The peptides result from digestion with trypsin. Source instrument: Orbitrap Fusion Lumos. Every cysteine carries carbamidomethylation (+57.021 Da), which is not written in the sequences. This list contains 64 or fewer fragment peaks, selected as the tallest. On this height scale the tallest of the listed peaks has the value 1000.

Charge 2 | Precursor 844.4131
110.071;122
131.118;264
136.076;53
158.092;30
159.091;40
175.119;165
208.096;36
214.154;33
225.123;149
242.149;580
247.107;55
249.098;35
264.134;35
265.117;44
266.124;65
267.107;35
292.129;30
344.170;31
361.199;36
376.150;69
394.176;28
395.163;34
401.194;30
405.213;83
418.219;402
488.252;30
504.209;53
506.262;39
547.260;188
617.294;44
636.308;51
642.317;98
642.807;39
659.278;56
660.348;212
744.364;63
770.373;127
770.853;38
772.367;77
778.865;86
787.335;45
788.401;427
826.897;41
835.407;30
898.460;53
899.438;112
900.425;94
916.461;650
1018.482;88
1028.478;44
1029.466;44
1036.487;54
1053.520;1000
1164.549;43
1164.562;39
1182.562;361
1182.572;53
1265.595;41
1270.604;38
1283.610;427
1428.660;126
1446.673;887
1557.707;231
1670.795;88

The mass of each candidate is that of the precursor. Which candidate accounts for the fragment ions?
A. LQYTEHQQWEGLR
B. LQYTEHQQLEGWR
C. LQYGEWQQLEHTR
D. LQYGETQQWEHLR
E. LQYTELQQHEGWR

B; LQYTEHQQLEGWR. Matching b and y ions: 15 for A, 18 for B, 6 for C, 6 for D and 13 for E.

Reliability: confident, 99%
Fragment ions: y1+ at 175.119, y2+ at 361.199, y3+ at 418.219, y4+ at 547.260, y5+ at 660.348, y6+ at 788.401, y7+ at 916.461, y8+ at 1053.520, y9+ at 1182.562, y10+ at 1283.610, y11+ at 1446.673, b2+ at 242.149, b3+ at 405.213, b4+ at 506.262, b6+ at 772.367, b7+ at 900.425, b8+ at 1028.478, b10+ at 1270.604, y1-NH3+ at 158.092, y2-NH3+ at 344.170, y3-NH3+ at 401.194, y7-NH3+ at 899.438, y8-NH3+ at 1036.487, y9-H2O+ at 1164.549, y10-H2O+ at 1265.595, y11-H2O+ at 1428.660, y12-NH3+ at 1557.707, y12-H2O++ at 778.865, b2-NH3+ at 225.123, b4-H2O+ at 488.252, b5-H2O+ at 617.294, a2+ at 214.154, a6+ at 744.364, prec-H2O++ at 835.407, YT-H2O internal at 247.107, EH-H2O internal at 249.098, QY-CO internal at 264.134, YT internal at 265.117, HQ internal at 266.124, EH internal at 267.107, QY internal at 292.129, imm. H at 110.071, imm. Y at 136.076, imm. W at 159.091